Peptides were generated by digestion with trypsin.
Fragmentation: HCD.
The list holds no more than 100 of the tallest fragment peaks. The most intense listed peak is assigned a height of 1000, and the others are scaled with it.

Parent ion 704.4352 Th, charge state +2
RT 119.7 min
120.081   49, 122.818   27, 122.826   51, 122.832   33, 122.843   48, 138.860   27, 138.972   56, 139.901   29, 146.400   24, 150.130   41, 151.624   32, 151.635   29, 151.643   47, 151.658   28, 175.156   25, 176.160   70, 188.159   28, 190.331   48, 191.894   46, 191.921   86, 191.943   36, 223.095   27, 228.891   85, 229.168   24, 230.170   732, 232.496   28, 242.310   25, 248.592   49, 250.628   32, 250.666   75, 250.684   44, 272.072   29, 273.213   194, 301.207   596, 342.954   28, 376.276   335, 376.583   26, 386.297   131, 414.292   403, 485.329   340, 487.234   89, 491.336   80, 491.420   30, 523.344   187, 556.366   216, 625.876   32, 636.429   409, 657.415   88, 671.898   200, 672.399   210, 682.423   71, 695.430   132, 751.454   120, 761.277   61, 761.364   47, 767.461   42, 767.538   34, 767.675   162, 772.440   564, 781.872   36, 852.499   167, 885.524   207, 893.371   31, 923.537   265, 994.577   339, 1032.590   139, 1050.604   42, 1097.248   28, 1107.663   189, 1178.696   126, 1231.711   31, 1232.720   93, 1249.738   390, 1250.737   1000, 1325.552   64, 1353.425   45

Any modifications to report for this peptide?
Yes. To report: a TMT 6/10/11-plex tag on the N-terminus and a TMT 6/10/11-plex tag on K9.

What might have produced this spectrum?
(tmt)-AIAATDLFK(tmt), high, 99%

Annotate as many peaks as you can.
y1 376.276
y2 523.344
y3 636.429
y4 751.454
y5 852.499
y6 923.537
y7 994.577
y8 1107.663
b1 301.207
b2 414.292
b3 485.329
b4 556.366
b5 657.415
b6 772.440
b7 885.524
b8 1032.590
a1 273.213
a2 386.297
p-H2O^2+ 695.430
F immonium 120.081
whole tag 230.170

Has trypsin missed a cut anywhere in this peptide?
The peptide contains none.

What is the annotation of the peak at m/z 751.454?
Identity of m/z 751.454: y4 - the last 4 residues (DLFK), charge 1+.

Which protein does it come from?
S9 family peptidase (HWN39_06010, A0A7Y7QFD5), residues 2 to 10; number of other genes with the same peptide: 3.